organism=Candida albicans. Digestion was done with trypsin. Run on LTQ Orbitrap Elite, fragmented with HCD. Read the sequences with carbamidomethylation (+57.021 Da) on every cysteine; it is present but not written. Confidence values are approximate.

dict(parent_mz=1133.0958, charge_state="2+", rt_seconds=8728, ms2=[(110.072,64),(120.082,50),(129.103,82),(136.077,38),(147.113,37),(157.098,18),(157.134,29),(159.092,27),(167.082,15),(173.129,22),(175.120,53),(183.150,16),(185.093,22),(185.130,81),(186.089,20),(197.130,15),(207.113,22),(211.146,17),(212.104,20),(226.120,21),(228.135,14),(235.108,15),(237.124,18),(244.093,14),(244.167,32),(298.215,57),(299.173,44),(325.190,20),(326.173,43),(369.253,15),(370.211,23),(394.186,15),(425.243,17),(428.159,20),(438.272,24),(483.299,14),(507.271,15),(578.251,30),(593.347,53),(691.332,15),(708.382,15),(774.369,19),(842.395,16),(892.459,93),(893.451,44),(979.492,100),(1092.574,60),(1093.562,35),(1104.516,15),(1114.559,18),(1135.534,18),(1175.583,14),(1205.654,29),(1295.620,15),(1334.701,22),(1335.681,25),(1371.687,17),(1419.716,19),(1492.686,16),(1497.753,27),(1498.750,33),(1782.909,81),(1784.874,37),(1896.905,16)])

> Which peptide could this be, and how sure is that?
AILANPSTYEILSPSDFGLTR
Confidence: 99%
Alternative assignments: nothing close

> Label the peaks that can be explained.
175.120: y1; 593.347: y5; 708.382: y6; 892.459: y8; 979.492: y9; 1092.574: y10; 1205.654: y11; 1334.701: y12; 1497.753: y13; 1782.909: y16; 185.130: b2; 298.215: b3; 369.253: b4; 483.299: b5; 691.332: y6-17; 157.134: a2; 157.098: internal PS-28; 167.082: internal PS-18; 185.093: internal PS; 186.089: internal AN; 212.104: internal NP; 299.173: internal LAN; 578.251: internal PSTYE; 120.082: imm(F); 136.077: imm(Y); 1498.750: y13 isotope

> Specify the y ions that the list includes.
y1, y5, y6, y8, y9, y10, y11, y12, y13 and y16.

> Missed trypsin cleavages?
The peptide contains none.

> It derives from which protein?
homocitrate synthase (LYS21, Q59VG1), residues 325 to 345.

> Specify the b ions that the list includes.
b2, b3, b4 and b5.